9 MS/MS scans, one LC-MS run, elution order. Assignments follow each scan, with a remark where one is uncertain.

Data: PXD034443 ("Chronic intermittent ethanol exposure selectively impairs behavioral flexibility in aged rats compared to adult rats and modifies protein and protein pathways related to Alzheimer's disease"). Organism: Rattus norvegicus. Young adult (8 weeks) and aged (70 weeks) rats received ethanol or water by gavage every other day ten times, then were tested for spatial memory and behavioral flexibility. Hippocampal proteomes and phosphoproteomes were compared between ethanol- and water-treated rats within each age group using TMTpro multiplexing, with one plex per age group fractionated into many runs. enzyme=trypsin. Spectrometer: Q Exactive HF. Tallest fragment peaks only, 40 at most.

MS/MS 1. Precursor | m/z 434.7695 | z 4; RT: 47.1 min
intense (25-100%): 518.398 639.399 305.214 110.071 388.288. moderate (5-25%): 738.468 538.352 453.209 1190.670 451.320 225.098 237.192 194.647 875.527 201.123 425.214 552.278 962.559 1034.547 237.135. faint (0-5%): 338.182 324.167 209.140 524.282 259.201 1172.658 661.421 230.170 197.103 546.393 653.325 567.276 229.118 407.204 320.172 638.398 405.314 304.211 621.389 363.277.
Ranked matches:
- (+304.21)-KIDLSHVTSK(+304.21) 80%
- K(+304.21)IDLSHVTSK(+304.21) 20%
Same sequence; the site is what is uncertain.
Assignments under the best match:
110.071: H immonium
197.103: internal SH-28
201.123: internal LS
209.140: internal HV-28
225.098: internal SH
229.118: internal ID
237.135: internal HV
305.214: cleaved tag
320.172: internal LSH-18
324.167: internal SHV
338.182: internal LSH
405.314: a1
425.214: internal SHVT
451.320: y1
453.209: internal DLSH
518.398: a2
538.352: y2
546.393: b2
621.389: y3-18
639.399: y3
661.421: b3
738.468: y4
875.527: y5
962.559: y6
1172.658: y8-18
1190.670: y8

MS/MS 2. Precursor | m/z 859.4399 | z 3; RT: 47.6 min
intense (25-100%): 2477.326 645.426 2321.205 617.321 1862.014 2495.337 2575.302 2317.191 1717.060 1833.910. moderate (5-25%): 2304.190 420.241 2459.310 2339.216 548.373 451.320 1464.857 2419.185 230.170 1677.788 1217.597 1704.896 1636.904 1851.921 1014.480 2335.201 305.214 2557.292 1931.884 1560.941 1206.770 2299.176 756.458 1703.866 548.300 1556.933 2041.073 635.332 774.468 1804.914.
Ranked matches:
- (+304.21)-DQS(+79.97)PQGDEEK(+304.21)EPPK(+304.21) 90%
Theoretical neutral mass: 2575.2989 Da; Share of listed intensity explained: 39%; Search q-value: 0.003
Assignments:
305.214: cleaved tag
420.241: b1
451.320: y1
548.300: b2
548.373: y2
617.321: b3-98
645.426: y3
756.458: y4-18
774.468: y4
1014.480: b7-98
1206.770: y5
1464.857: y7
1636.904: y9
1833.910: b11-98
1862.014: y11
1931.884: b11

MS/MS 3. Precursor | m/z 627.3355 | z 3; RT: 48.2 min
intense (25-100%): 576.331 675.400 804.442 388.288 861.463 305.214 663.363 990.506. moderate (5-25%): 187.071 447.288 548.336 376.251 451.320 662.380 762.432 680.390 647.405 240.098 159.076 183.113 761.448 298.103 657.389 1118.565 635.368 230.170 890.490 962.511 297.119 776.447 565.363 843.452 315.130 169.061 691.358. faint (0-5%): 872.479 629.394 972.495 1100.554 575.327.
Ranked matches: unidentified

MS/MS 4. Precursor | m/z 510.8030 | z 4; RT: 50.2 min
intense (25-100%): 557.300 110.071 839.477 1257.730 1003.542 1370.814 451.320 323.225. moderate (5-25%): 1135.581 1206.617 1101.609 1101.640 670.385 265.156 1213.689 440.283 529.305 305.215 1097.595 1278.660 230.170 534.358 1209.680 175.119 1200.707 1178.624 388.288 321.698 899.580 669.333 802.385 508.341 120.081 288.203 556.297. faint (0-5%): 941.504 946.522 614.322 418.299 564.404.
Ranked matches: no reliable match

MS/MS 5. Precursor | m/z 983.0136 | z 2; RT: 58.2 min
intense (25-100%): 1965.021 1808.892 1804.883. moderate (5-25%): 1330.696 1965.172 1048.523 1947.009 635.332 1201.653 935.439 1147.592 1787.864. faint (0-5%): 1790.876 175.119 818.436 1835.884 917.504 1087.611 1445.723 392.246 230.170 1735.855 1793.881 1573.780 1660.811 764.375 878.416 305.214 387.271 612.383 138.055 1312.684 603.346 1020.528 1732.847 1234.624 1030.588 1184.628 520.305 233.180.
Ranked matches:
- (+304.21)-SQDENGIVSQSEVIR 99%
Theoretical neutral mass: 1964.0135 Da; Share of listed intensity explained: 64%; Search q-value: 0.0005; Peptide ends: one end was not made by the enzyme
Assignments:
175.119: y1
305.214: cleaved tag
387.271: y3
392.246: b1
520.305: b2
603.346: y5
635.332: b3
764.375: b4
818.436: y7
878.416: b5
917.504: y8
935.439: b6
1020.528: a7
1030.588: y9
1048.523: b7
1087.611: y10
1147.592: b8
1184.628: y11-17
1201.653: y11
1234.624: b9
1312.684: y12-18
1330.696: y12
1445.723: y13
1573.780: y14
1660.811: b13-17
1965.021: precursor

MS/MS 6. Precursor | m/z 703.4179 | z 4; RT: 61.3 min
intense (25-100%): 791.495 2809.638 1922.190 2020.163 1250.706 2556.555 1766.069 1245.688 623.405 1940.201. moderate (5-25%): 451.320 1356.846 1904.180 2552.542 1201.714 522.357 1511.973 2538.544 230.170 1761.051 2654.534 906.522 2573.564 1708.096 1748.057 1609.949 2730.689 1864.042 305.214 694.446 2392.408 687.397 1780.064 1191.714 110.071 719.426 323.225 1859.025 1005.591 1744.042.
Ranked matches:
- (+304.21)-K(+304.21)SSS(+79.97)VK(+304.21)PVVDPATAK(+304.21) 40%
- (+304.21)-K(+304.21)SS(+79.97)SVK(+304.21)PVVDPATAK(+304.21) 30%
- (+304.21)-K(+304.21)S(+79.97)SSVK(+304.21)PVVDPATAK(+304.21) 25%
Same sequence; the site is what is uncertain.
Assignments under the best match:
305.214: cleaved tag
451.320: y1
522.357: y2
623.405: y3
694.446: y4
791.495: y5
906.522: y6
1005.591: y7
1201.714: y9
1511.973: b6-98
1609.949: b6
1708.096: b8-98
1922.190: b10-98
2020.163: b10

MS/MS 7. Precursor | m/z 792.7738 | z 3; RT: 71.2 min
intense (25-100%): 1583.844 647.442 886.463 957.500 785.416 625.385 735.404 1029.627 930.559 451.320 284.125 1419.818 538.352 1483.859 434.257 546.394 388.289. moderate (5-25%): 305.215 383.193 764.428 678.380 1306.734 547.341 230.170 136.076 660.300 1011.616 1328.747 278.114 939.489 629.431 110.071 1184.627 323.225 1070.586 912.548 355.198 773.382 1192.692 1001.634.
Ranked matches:
- K(+304.21)LTPGEVYNLATC(+57.02)SSK(+304.21) 95%
- (+304.21)-KLTPGEVYNLATC(+57.02)SSK(+304.21) 5%
Same sequence; the site is what is uncertain.
Theoretical neutral mass: 2375.3016 Da; Share of listed intensity explained: 68%; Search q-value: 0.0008
Assignments under the best match:
136.076: Y immonium
278.114: internal YN
284.125: internal PGE
305.215: cleaved tag
383.193: internal PGEV
451.320: y1
538.352: y2
546.394: b2
625.385: y3
629.431: b3-18
647.442: b3
660.300: internal PGEVYN
785.416: y4
886.463: y5
912.548: b6-18
930.559: b6
939.489: y6-18
957.500: y6
1001.634: a7
1011.616: b7-18
1029.627: b7
1070.586: y7
1184.627: y8
1192.692: b8
1306.734: b9
1419.818: b10

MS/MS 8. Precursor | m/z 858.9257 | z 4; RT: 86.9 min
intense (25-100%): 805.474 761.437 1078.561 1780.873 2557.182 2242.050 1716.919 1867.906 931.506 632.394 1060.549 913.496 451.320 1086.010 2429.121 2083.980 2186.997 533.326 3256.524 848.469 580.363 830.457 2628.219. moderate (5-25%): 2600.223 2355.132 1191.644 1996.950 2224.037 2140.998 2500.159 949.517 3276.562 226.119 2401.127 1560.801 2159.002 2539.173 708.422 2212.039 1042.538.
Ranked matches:
- (+304.21)-IDVESTELASSESPQAAELEAGAPQEK(+304.21) and a calcium ion in place of two protons (+37.947 Da), position not fixed by the fragments 90%
Assignments:
226.119: internal PQ
451.320: y1
533.326: b2
580.363: y2
632.394: b3
708.422: y3
761.437: b4
805.474: y4
830.457: b5-18
848.469: b5
931.506: b6-18
949.517: b6
1060.549: b7-18
1078.561: b7
1086.010: y18^2
1191.644: b8
1780.873: y14
1867.906: y15
1996.950: y16
2083.980: y17
2159.002: a18
2186.997: b18
2224.037: y19-18
2242.050: y19
2355.132: y20
2401.127: a20
2429.121: b20
2500.159: b21
2539.173: b22-18
2557.182: b22
2600.223: a23
2628.219: b23

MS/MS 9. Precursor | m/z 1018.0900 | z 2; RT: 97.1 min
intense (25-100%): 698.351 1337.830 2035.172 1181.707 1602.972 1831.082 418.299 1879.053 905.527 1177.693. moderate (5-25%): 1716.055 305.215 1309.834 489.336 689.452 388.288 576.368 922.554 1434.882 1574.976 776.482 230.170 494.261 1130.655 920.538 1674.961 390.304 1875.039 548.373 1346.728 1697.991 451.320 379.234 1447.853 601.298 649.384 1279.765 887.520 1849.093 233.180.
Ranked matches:
- (+304.21)-LASLSEK(+304.21)PPAIDW 99%
Theoretical neutral mass: 2034.1647 Da; Share of listed intensity explained: 73%; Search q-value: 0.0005; Peptide ends: one end was not made by the enzyme
Assignments:
305.215: cleaved tag
379.234: internal PPAI
390.304: a1
418.299: b1
489.336: b2
494.261: internal PPAID
548.373: a3
576.368: b3
601.298: y5
649.384: internal SEK(+304.21)
689.452: b4
698.351: y6
776.482: b5
887.520: b6-18
905.527: b6
1130.655: y7
1309.834: a7
1337.830: b7
1346.728: y9
1434.882: b8
1574.976: a10
1602.972: b10
1716.055: b11
1831.082: b12
2035.172: precursor